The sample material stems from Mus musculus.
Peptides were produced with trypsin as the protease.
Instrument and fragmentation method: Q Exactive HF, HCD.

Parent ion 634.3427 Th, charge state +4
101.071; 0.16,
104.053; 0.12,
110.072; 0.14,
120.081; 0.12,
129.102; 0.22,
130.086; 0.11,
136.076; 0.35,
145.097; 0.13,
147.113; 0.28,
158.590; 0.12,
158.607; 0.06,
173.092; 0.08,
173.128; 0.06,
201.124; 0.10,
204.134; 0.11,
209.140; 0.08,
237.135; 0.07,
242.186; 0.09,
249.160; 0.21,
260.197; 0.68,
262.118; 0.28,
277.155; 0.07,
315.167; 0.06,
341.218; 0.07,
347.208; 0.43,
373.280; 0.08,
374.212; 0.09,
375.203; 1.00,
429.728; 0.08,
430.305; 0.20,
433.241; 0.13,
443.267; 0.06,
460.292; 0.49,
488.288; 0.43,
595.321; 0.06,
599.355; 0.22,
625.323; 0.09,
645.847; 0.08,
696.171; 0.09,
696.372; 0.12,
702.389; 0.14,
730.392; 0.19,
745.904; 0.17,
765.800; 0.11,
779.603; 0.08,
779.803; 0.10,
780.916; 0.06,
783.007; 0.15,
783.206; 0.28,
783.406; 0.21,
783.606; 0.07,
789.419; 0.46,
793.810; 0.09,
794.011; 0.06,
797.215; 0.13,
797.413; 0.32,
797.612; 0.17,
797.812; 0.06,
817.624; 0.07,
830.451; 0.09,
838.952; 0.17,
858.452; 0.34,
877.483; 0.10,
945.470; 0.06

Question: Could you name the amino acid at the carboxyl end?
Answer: Lysine (K)

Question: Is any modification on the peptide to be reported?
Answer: No, none.

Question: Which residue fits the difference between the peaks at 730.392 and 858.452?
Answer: Spacing 128.060 -> glutamine (Q), residue mass 128.059.

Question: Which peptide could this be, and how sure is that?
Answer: VERLTMQVSSLQREPFTVTQGK (99%)

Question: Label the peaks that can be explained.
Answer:
imm(Q)	101.071
imm(M)	104.053
imm(F)	120.081
y1-H2O	129.102
y1-NH3	130.086
y1	147.113
a2	201.124
y2	204.134
y3-NH3	315.167
b7^2	429.728
y4	433.241
b5	599.355
y11^2	645.847
y12^2	702.389
b6	730.392
y13^2	745.904
y14^2	789.419
a7	830.451
y15^2	838.952
b7	858.452
y8	877.483

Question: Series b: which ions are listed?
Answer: b5, b6 and b7.

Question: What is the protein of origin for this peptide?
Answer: Protein DEK (Dek, Q7TNV0), residues 67 to 88.